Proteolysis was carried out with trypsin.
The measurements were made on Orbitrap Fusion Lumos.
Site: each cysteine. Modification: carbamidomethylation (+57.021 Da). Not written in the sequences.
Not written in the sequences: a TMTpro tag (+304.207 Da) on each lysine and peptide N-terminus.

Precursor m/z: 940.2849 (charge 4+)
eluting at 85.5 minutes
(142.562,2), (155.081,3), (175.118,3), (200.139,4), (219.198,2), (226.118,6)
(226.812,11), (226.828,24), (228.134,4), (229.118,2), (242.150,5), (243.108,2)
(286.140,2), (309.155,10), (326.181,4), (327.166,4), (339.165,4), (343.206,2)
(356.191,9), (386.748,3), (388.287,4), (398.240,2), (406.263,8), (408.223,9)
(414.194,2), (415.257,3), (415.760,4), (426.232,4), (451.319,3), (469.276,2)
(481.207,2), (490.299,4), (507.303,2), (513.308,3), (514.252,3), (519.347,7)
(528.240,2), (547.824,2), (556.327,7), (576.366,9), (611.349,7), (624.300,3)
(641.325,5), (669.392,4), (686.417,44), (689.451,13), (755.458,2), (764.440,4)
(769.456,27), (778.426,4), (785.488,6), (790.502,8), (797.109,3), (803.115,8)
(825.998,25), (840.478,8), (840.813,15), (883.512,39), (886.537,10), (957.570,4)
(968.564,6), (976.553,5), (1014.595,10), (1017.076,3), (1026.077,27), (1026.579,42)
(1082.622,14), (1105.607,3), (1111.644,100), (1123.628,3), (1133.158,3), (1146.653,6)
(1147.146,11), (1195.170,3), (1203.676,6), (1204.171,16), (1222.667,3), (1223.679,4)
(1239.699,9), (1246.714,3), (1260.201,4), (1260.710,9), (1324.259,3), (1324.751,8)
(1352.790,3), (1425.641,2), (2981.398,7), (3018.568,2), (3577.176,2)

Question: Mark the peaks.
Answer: 155.081 int(PG); 175.118 y1; 200.139 int(NL-CO); 226.118 int(QP); 228.134 int(NL); 229.118 int(ID); 242.150 int(LQ); 243.108 int(QN); 286.140 int(DIG); 327.166 int(PGAT); 356.191 int(LQN); 406.263 b1; 415.257 int(VTLT); 426.232 int(PGATV); 469.276 int(LQNL); 490.299 y4; 519.347 b2; 556.327 y11²⁺; 576.366 b3; 611.349 y12-H2O²⁺; 669.392 y6-NH3; 686.417 y6; 689.451 b4; 769.456 b9²⁺; 785.488 y7; 790.502 b5; 825.998 b10²⁺; 883.512 b11²⁺; 886.537 y8; 957.570 y9; 968.564 b13²⁺; 976.553 b7; 1014.595 y10; 1017.076 b14-H2O²⁺; 1026.077 b14²⁺; 1026.579 b14²⁺+i; 1082.622 b15²⁺; 1105.607 b8; 1111.644 y11; 1146.653 b16²⁺; 1147.146 b16²⁺+i; 1195.170 b17-NH3²⁺; 1203.676 b17²⁺; 1204.171 b17²⁺+i; 1222.667 y12-NH3; 1223.679 y12-NH3+i; 1239.699 y12; 1260.201 b18²⁺; 1260.710 b18²⁺+i; 1324.259 b19²⁺; 1324.751 b19²⁺+i; 1352.790 y13

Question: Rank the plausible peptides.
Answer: TLGLTGEEKIDIGDLQNLQPGATVPVTLTR
Match probability: 0.99
Other candidates: none

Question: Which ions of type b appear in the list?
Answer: b1, b2, b3, b4, b5, b7, b8, b9, b10, b11, b13, b14, b15, b16, b17, b18 and b19.

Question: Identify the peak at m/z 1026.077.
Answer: Ion: b14²⁺. m/z: 1026.077. Corresponds to the first 14 residues (TLGLTGEEKIDIGD), charge 2+.

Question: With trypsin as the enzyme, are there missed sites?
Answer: Uncut after K9; total 1.

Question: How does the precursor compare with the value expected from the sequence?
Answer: Error -0.5 ppm vs. calculated m/z 940.2853.